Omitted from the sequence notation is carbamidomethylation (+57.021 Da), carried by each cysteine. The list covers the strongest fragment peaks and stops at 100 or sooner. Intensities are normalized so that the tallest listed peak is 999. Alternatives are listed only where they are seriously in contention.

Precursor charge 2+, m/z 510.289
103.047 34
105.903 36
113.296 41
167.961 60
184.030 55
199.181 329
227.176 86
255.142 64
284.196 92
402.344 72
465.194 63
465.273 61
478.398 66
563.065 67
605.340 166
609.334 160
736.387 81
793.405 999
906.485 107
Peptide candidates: {"LLGMSFVPR": "99%"}
Theoretical neutral mass: 1018.5634 Da
Share of listed intensity explained: 73%
Bonds covered: 4 of 8
Protein's organism: Ferrimicrobium acidiphilum
Cleavage: one end was not made by the enzyme
Stretches of unproven order: S5-R9
Fragment ions: 605.34 [y5], 736.39 [y6], 793.41 [y7], 906.49 [y8], 227.18 [b2], 284.20 [b3], 255.14 [y2-NH3], 199.18 [a2]

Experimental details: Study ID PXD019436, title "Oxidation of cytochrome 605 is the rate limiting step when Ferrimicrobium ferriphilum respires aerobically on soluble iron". The sample is from Ferrimicrobium acidiphilum DSM 19497. Recorded for this sample: strain: DSM 19497; material: cells. The peptides come from proteins digested with trypsin. MS/MS on Orbitrap Fusion, fragmentation by HCD.